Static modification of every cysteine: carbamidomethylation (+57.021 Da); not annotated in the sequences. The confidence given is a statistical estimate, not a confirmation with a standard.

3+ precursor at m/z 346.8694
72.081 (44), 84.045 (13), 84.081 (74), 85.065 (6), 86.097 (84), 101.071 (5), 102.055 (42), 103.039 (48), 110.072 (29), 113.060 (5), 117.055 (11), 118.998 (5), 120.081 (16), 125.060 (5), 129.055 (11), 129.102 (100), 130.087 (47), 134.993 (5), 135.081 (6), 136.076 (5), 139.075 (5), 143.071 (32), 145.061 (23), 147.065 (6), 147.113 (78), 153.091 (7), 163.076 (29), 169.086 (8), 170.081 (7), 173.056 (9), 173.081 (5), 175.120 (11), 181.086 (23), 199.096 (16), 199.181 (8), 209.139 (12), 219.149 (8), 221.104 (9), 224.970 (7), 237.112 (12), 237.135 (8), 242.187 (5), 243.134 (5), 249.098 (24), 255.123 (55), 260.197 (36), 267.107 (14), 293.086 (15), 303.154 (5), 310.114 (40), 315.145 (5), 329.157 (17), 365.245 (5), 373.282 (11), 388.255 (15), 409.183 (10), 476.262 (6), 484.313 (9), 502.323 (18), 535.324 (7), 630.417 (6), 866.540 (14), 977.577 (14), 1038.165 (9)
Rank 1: [Carbamyl]-EHVKELLK, probability 0.80; or something unlisted, probability 0.20
Ion assignments:
147.113  y1 +K
260.197  y2 +L
373.282  y3 +L
502.323  y4 +E
630.417  y5 +K
365.245  y6^2 +V
866.540  y7 +H
173.056  b1 +[Carbamyl]-E
310.114  b2 +H
409.183  b3 +V
129.102  y1-H2O
130.087  y1-NH3
242.187  y2-H2O
484.313  y4-H2O
145.061  a1
72.081  immonium V
84.045  immonium E-H2O
84.081  immonium K-NH3
86.097  immonium L/I
102.055  immonium E
110.072  immonium H

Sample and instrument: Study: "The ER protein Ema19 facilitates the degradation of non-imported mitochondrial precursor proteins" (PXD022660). The study's record names Chlamydomonas reinhardtii and Saccharomyces cerevisiae. The sample: material: cell lysate; medium: full medium with 2% glucose; extract: GFP-Trap co-immunoprecipitation, on-bead tryptic digest. Proteolysis was carried out with trypsin. Mass spectrometer used: Q Exactive HF. Where isotope peaks gave a fragment's charge, it was converted to its singly charged m/z.